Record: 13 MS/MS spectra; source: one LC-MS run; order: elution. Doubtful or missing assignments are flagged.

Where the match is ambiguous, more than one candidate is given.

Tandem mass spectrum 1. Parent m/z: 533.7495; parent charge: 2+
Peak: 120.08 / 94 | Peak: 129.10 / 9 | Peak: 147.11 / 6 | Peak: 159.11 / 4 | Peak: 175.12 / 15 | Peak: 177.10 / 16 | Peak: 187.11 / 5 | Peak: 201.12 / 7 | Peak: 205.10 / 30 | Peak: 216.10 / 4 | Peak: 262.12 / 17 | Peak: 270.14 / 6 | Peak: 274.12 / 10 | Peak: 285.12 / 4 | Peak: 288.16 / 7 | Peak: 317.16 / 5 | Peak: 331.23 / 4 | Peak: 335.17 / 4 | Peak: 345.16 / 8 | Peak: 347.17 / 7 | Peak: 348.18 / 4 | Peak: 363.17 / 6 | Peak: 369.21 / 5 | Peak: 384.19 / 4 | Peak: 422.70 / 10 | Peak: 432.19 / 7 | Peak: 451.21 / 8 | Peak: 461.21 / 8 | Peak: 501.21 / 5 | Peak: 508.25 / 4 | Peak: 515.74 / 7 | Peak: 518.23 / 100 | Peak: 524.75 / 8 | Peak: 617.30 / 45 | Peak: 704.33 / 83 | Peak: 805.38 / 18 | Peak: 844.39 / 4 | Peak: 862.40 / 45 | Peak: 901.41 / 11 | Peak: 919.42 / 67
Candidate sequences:
#1 FGGTSVGNGDR (confidence 99%)
Annotated peaks:
m/z 175.12: y_1
m/z 347.17: y_3
m/z 461.21: y_4
m/z 518.23: y_5
m/z 617.30: y_6
m/z 704.33: y_7
m/z 805.38: y_8
m/z 862.40: y_9
m/z 919.42: y_10
m/z 205.10: b_2
m/z 262.12: b_3
m/z 363.17: b_4
m/z 501.21: y_5-NH3
m/z 844.39: y_9-H2O
m/z 422.70: y_9-H2O(2+)
m/z 901.41: y_10-H2O
m/z 451.21: y_10-H2O(2+)
m/z 345.16: b_4-H2O
m/z 432.19: b_5-H2O
m/z 177.10: a_2
m/z 335.17: a_4
m/z 159.11: int SV-CO
m/z 187.11: int SV
m/z 216.10: int GGT
m/z 270.14: int TSV-H2O
m/z 288.16: int TSV
m/z 120.08: Imm-F

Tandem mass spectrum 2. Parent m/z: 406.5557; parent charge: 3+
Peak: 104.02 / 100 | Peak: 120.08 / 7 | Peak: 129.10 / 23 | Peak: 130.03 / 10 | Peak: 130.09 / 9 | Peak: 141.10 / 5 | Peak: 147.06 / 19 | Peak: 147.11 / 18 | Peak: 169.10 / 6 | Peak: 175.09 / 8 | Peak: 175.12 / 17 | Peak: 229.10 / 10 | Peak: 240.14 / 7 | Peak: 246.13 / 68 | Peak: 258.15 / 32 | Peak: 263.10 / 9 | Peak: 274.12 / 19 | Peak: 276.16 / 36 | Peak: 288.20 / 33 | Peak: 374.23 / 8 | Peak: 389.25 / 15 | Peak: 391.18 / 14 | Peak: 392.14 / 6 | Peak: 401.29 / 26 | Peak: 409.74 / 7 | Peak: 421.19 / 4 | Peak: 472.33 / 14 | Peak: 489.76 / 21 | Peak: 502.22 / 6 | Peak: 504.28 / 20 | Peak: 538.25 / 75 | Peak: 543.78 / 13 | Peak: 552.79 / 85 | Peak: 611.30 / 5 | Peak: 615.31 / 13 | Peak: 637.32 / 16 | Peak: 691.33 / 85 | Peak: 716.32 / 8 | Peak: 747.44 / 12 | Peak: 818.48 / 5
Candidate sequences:
#1 ISREEVDTLR (confidence 99%)
Annotated peaks:
m/z 175.12: y_1
m/z 288.20: y_2
m/z 389.25: y_3
m/z 504.28: y_4
m/z 552.79: y_9(2+)
m/z 615.31: b_5
m/z 543.78: y_9-H2O(2+)
m/z 502.22: int SREE

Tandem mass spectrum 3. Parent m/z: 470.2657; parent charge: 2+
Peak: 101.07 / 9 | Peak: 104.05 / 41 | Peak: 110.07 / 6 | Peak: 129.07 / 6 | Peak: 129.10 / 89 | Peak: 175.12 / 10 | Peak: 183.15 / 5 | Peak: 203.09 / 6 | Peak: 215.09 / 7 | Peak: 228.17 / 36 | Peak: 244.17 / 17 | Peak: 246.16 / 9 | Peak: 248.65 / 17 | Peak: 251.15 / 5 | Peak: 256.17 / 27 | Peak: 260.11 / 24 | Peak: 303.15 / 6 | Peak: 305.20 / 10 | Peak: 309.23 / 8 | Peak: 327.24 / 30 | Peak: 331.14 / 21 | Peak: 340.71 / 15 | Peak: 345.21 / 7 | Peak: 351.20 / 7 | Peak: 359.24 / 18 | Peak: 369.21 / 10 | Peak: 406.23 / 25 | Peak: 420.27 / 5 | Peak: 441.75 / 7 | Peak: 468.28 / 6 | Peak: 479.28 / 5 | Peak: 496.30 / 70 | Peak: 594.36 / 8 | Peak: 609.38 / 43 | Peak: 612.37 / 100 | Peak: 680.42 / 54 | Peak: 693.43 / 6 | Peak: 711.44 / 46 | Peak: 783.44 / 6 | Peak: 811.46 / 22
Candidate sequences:
#1 GAMAIHIAR (confidence 99%)
Annotated peaks:
m/z 175.12: y_1
m/z 246.16: y_2
m/z 359.24: y_3
m/z 496.30: y_4
m/z 248.65: y_4(2+)
m/z 609.38: y_5
m/z 305.20: y_5(2+)
m/z 680.42: y_6
m/z 340.71: y_6(2+)
m/z 811.46: y_7
m/z 406.23: y_7(2+)
m/z 441.75: y_8(2+)
m/z 129.07: b_2
m/z 260.11: b_3
m/z 331.14: b_4
m/z 479.28: y_4-NH3
m/z 101.07: a_2
m/z 303.15: a_4
m/z 203.09: int AM
m/z 251.15: int IH
m/z 104.05: Imm-M
m/z 110.07: Imm-H
Probable co-eluting peptide: VKVPGLTPK (2+, m/z 469.81): b_2 228.17, y_2 244.17, b_3 327.24, y_3 345.21, y_6 612.37, y_7 711.44

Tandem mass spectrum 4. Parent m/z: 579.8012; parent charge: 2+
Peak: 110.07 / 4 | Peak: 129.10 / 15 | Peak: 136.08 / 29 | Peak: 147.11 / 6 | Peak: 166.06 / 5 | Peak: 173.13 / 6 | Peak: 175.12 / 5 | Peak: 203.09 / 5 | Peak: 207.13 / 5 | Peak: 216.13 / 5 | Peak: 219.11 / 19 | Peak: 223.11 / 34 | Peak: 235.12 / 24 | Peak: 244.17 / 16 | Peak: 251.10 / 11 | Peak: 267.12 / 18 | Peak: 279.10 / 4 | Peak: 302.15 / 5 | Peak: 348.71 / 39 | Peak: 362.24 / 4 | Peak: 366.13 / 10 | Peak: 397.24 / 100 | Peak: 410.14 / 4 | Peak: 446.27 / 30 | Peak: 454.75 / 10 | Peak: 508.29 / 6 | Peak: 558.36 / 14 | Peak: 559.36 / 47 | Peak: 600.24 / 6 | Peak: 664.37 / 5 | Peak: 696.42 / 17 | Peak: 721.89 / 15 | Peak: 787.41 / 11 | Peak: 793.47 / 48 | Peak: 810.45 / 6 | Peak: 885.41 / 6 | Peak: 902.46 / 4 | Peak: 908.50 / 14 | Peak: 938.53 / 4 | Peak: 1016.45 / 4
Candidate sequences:
#1 SYDPHITLGR (confidence 99%)
Annotated peaks:
m/z 175.12: y_1
m/z 446.27: y_4
m/z 559.36: y_5
m/z 696.42: y_6
m/z 348.71: y_6(2+)
m/z 793.47: y_7
m/z 397.24: y_7(2+)
m/z 908.50: y_8
m/z 454.75: y_8(2+)
m/z 251.10: b_2
m/z 366.13: b_3
m/z 600.24: b_5
m/z 223.11: a_2
m/z 207.13: int PH-CO
m/z 235.12: int PH
m/z 279.10: int YD
m/z 110.07: Imm-H
m/z 136.08: Imm-Y
Probable co-eluting peptide: YMDFIEKHDPVSKK (3+, m/z 579.63): y_1 147.11, y_3 362.24, b_3 410.14, y_5 558.36, y_7 810.45

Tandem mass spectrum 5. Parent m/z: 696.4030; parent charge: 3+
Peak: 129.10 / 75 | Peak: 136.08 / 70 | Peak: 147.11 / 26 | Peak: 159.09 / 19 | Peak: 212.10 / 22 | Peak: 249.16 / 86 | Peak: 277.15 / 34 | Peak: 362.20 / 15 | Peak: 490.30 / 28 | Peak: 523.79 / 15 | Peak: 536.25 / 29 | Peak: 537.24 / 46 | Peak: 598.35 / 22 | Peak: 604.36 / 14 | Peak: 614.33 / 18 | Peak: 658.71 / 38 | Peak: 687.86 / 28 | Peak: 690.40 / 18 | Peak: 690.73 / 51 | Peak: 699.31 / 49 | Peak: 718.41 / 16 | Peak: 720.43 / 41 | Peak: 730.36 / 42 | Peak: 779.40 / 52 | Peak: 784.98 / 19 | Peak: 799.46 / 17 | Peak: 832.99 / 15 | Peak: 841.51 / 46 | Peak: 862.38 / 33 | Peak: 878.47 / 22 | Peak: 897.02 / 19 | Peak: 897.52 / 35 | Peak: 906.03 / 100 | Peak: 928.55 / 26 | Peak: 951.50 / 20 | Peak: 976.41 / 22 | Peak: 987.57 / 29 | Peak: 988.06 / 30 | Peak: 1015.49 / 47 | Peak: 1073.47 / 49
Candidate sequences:
#1 LYENKIERLPILDKNTK (confidence 99%)
Annotated peaks:
m/z 147.11: y_1
m/z 362.20: y_3
m/z 490.30: y_4
m/z 718.41: y_6
m/z 928.55: y_8
m/z 720.43: y_12(2+)
m/z 841.51: y_14(2+)
m/z 906.03: y_15(2+)
m/z 604.36: y_15(3+)
m/z 658.71: y_16(3+)
m/z 277.15: b_2
m/z 523.79: b_8(2+)
m/z 799.46: b_13(2+)
m/z 129.10: y_1-H2O
m/z 832.99: y_14-NH3(2+)
m/z 897.02: y_15-H2O(2+)
m/z 897.52: y_15-NH3(2+)
m/z 249.16: a_2
m/z 690.40: precursor-H2O(3+)
m/z 690.73: precursor-NH3(3+)
m/z 136.08: Imm-Y

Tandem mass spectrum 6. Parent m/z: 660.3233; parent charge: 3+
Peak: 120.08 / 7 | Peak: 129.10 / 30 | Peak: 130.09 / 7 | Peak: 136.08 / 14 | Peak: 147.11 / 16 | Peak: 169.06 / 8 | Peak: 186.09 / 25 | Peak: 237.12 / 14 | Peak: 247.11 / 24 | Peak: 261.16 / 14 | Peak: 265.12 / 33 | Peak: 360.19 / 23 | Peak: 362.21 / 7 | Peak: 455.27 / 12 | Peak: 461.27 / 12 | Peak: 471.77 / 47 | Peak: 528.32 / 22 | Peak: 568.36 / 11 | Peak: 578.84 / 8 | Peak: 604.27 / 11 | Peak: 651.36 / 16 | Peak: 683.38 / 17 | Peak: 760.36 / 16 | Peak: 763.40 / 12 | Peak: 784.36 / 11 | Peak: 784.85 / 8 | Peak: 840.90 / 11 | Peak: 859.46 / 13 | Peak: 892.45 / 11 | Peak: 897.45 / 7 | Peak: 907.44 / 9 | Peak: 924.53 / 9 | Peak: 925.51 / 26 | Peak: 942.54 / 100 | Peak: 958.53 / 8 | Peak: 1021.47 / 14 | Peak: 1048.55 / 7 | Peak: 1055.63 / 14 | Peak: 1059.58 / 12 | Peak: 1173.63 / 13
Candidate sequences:
#1 RGQILDM[Oxidation]EQEGDMSIIK (confidence 90%)
Annotated peaks:
m/z 147.11: y_1
m/z 763.40: y_7
m/z 892.45: y_8
m/z 455.27: b_4
m/z 568.36: b_5
m/z 683.38: b_6
m/z 129.10: y_1-H2O
m/z 130.09: y_1-NH3

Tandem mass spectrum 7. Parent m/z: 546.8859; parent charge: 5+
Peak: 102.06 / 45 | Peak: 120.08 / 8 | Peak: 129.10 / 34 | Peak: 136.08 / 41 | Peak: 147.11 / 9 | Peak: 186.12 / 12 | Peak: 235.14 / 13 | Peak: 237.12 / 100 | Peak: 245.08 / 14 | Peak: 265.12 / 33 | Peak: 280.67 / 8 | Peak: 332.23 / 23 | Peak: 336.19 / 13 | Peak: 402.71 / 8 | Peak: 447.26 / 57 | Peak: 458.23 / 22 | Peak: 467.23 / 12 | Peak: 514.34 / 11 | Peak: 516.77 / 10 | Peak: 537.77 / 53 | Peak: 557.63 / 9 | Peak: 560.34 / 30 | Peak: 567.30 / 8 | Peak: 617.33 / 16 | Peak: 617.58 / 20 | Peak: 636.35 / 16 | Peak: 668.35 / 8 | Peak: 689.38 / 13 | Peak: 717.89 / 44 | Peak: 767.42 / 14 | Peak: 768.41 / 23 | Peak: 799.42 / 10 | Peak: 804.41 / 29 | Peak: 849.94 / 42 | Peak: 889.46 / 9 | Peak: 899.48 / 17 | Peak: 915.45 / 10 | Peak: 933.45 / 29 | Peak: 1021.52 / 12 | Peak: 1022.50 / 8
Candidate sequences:
#1 TYVGKKPEKLEFDYVEDEIDGKK (confidence 90%)
Annotated peaks:
m/z 147.11: y_1
m/z 332.23: y_3
m/z 447.26: y_4
m/z 560.34: y_5
m/z 280.67: y_5(2+)
m/z 689.38: y_6
m/z 804.41: y_7
m/z 402.71: y_7(2+)
m/z 933.45: y_8
m/z 467.23: y_8(2+)
m/z 516.77: y_9(2+)
m/z 265.12: b_2
m/z 768.41: b_13(2+)
m/z 849.94: b_14(2+)
m/z 899.48: b_15(2+)
m/z 1021.52: b_17(2+)
m/z 129.10: y_1-H2O
m/z 915.45: y_8-H2O
m/z 458.23: y_8-H2O(2+)
m/z 237.12: a_2
m/z 336.19: a_3
m/z 186.12: int GK
m/z 245.08: int ED
m/z 102.06: Imm-E
m/z 120.08: Imm-F
m/z 136.08: Imm-Y

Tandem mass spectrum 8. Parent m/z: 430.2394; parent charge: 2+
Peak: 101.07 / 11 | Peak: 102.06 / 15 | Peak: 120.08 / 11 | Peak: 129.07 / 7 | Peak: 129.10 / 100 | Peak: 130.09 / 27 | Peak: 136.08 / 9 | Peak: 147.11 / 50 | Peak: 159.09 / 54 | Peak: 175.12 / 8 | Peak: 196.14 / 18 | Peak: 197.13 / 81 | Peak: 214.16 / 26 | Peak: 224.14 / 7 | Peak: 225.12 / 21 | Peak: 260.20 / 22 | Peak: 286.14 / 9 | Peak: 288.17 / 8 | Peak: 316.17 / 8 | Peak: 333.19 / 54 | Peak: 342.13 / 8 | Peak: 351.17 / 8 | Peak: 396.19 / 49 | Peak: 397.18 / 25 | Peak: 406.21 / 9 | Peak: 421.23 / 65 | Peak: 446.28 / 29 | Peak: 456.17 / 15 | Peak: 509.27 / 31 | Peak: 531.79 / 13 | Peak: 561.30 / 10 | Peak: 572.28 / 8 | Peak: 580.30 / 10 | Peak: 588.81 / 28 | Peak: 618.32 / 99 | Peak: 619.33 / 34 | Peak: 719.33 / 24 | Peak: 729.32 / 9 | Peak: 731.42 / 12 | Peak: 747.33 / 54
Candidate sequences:
#1 QLGDIWK (confidence 99%)
Annotated peaks:
m/z 147.11: y_1
m/z 333.19: y_2
m/z 446.28: y_3
m/z 561.30: y_4
m/z 618.32: y_5
m/z 731.42: y_6
m/z 129.10: y_1-H2O
m/z 130.09: y_1-NH3
m/z 316.17: y_2-NH3
m/z 224.14: b_2-H2O
m/z 225.12: b_2-NH3
m/z 396.19: b_4-H2O
m/z 397.18: b_4-NH3
m/z 509.27: b_5-H2O
m/z 101.07: a_1
m/z 214.16: a_2
m/z 421.23: precursor-H2O(2+)
m/z 286.14: int LGD
m/z 159.09: Imm-W

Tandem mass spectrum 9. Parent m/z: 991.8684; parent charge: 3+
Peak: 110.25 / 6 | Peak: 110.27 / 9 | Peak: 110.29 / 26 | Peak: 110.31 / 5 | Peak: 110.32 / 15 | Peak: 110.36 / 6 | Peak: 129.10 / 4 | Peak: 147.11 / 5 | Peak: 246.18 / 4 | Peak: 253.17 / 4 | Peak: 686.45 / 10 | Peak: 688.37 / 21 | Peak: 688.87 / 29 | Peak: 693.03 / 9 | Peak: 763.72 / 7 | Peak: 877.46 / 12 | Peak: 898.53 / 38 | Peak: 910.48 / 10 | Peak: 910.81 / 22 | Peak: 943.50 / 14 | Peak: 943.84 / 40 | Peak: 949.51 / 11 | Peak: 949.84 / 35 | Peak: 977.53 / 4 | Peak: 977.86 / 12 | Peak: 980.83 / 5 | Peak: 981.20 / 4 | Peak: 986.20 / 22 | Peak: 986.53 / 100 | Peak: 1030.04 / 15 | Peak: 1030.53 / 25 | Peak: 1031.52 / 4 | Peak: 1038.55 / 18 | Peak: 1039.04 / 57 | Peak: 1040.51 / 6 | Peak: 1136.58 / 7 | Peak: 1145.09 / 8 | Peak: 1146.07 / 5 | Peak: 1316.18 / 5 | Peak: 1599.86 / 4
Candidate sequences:
#1 LREITTIYRNDGVAMRADPDVIEVVK (confidence 60%)
Annotated peaks:
m/z 147.11: y_1
m/z 246.18: y_2
m/z 686.45: y_6
m/z 898.53: y_8
m/z 688.37: b_11(2+)
m/z 129.10: y_1-H2O
m/z 253.17: b_2-NH3
m/z 688.87: b_11(2+) iso1

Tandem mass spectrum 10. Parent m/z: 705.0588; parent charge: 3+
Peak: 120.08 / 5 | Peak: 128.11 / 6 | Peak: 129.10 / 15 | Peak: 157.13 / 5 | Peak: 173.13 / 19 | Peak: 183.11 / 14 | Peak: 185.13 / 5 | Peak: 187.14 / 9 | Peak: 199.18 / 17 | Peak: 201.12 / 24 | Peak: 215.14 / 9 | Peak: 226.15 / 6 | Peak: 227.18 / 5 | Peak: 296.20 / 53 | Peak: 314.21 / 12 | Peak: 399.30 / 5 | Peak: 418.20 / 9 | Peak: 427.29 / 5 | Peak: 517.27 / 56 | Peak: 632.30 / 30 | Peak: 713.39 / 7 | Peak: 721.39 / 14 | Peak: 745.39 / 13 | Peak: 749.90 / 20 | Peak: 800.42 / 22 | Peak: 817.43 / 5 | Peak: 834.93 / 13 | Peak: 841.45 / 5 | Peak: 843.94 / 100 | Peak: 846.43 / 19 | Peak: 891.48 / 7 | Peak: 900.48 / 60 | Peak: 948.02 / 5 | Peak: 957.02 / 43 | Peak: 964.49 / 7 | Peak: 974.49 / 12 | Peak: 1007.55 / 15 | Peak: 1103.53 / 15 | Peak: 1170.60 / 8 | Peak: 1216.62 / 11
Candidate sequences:
#1 VTLISTGPKLEQTIDVRNE (confidence 99%)
Annotated peaks:
m/z 418.20: y_3
m/z 517.27: y_4
m/z 632.30: y_5
m/z 745.39: y_6
m/z 846.43: y_7
m/z 974.49: y_8
m/z 1103.53: y_9
m/z 1216.62: y_10
m/z 721.39: y_12(2+)
m/z 749.90: y_13(2+)
m/z 800.42: y_14(2+)
m/z 843.94: y_15(2+)
m/z 900.48: y_16(2+)
m/z 957.02: y_17(2+)
m/z 1007.55: y_18(2+)
m/z 201.12: b_2
m/z 314.21: b_3
m/z 427.29: b_4
m/z 834.93: y_15-H2O(2+)
m/z 891.48: y_16-H2O(2+)
m/z 948.02: y_17-H2O(2+)
m/z 183.11: b_2-H2O
m/z 296.20: b_3-H2O
m/z 173.13: a_2
m/z 399.30: a_4
m/z 187.14: int TL-CO
m/z 199.18: int LI-CO
m/z 215.14: int TL
m/z 226.15: int PK
m/z 227.18: int LI

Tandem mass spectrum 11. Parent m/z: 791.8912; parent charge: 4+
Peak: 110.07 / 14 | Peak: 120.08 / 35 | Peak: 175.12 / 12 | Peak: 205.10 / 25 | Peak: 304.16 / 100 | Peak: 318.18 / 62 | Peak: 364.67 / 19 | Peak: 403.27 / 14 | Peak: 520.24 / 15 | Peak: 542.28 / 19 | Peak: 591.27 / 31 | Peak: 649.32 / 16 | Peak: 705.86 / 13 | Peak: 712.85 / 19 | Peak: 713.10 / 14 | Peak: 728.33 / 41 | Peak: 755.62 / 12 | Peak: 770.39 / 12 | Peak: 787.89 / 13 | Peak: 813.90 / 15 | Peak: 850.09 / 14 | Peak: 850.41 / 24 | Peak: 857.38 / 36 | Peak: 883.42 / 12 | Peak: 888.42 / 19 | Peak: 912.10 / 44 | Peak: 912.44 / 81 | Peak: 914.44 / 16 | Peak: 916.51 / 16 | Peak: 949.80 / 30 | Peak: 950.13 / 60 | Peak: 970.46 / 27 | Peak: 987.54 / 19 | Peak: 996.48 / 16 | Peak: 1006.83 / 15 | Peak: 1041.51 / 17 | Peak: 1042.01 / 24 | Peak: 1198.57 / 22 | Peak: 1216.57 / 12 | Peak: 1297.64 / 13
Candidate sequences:
#1 FGIIADGKDKEYSNSEIVDILEHATDER (confidence 50%)
#2 FGLIADGKDKEYSNSEIVDILEHATDER (confidence 50%)
I/L variants: identical fragment masses.
Annotated peaks under the best match:
m/z 175.12: y_1
m/z 304.16: y_2
m/z 520.24: y_4
m/z 591.27: y_5
m/z 728.33: y_6
m/z 364.67: y_6(2+)
m/z 857.38: y_7
m/z 970.46: y_8
m/z 542.28: y_9(2+)
m/z 1198.57: y_10
m/z 1297.64: y_11
m/z 649.32: y_11(2+)
m/z 705.86: y_12(2+)
m/z 770.39: y_13(2+)
m/z 813.90: y_14(2+)
m/z 914.44: y_16(2+)
m/z 888.42: y_23(3+)
m/z 912.10: y_24(3+)
m/z 949.80: y_25(3+)
m/z 205.10: b_2
m/z 318.18: b_3
m/z 1041.51: b_19(2+)
m/z 110.07: Imm-H
m/z 120.08: Imm-F
m/z 912.44: y_24(3+) iso1
m/z 950.13: y_25(3+) iso1
m/z 1042.01: b_19(2+) iso1

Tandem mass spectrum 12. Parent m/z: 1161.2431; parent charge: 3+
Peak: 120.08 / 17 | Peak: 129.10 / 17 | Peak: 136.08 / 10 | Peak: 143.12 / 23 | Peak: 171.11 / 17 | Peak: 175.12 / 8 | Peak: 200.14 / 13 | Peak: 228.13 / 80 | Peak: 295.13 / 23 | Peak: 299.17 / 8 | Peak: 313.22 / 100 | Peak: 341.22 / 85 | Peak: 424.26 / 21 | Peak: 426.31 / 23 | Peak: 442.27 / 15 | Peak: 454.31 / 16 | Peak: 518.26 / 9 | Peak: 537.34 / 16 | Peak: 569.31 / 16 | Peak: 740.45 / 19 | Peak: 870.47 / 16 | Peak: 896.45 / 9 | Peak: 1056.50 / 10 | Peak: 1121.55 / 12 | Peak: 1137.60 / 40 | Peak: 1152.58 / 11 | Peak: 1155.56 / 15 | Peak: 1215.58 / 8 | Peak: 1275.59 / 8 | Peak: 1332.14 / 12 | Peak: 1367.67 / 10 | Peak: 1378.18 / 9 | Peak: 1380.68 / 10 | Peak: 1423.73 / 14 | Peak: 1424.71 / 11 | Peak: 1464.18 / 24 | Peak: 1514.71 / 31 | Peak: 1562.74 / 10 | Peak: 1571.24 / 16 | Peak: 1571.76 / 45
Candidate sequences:
#1 IGGILTGDYYTLEIDEKTSSNKYNNVNIAFE (confidence 60%)
Annotated peaks:
m/z 295.13: y_2
m/z 1378.18: y_23(2+)
m/z 1464.18: y_25(2+)
m/z 1514.71: y_26(2+)
m/z 171.11: b_2
m/z 228.13: b_3
m/z 341.22: b_4
m/z 454.31: b_5
m/z 1562.74: y_27-NH3(2+)
m/z 537.34: b_6-H2O
m/z 143.12: a_2
m/z 200.14: a_3
m/z 313.22: a_4
m/z 426.31: a_5
m/z 1155.56: precursor-NH3(3+)
m/z 299.17: int NIA
m/z 120.08: Imm-F
m/z 136.08: Imm-Y

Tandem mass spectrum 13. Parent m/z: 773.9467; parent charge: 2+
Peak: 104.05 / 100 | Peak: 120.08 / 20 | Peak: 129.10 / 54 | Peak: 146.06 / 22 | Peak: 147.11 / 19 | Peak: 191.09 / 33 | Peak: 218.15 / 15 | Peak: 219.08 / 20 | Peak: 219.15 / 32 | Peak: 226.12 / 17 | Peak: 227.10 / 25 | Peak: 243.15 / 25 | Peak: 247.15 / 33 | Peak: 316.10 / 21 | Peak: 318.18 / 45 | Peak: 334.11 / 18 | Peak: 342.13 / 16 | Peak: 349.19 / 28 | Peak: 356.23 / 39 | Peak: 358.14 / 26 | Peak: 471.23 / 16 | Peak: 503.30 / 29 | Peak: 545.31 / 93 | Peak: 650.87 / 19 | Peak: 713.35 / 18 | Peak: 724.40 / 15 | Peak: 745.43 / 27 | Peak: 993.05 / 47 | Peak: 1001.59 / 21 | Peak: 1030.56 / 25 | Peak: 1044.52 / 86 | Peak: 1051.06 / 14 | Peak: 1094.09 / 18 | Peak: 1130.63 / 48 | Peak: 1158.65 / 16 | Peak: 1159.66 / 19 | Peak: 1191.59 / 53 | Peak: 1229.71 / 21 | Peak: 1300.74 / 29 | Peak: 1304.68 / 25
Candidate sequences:
#1 VFAVEELIEKIEK (confidence 50%)
#2 VFAVEEIIEKIEK (confidence 50%)
I/L variants: identical fragment masses.
Annotated peaks under the best match:
m/z 147.11: y_1
m/z 1001.59: y_8
m/z 1130.63: y_9
m/z 1229.71: y_10
m/z 1300.74: y_11
m/z 650.87: y_11(2+)
m/z 724.40: y_12(2+)
m/z 247.15: b_2
m/z 318.18: b_3
m/z 1030.56: b_9
m/z 1158.65: b_10
m/z 129.10: y_1-H2O
m/z 219.15: a_2
m/z 120.08: Imm-F
m/z 1159.66: b_10 iso1
Probable co-eluting peptide: MSDPEMILEIKDAVSIPVMAK (3+, m/z 773.07): y_2 218.15, b_2 219.08, b_3 334.11, y_3 349.19, y_5 545.31, y_7 745.43

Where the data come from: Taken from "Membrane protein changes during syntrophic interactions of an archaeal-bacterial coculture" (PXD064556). Species listed for the study: Nitratidesulfovibrio vulgaris str. Hildenborough and Methanococcus maripaludis S2. The study examines how membrane proteins change when the methanogenic archaeon Methanococcus maripaludis grows in syntrophic coculture with the bacterium Desulfovibrio vulgaris. Monocultures of each partner and cocultures were grown anaerobically in CCMA medium to stationary phase, in 5 biological replicates each, and analysed by label-free proteomics. Digestion: trypsin. Acquisition details: instrument Orbitrap Exploris 480, fragmentation HCD.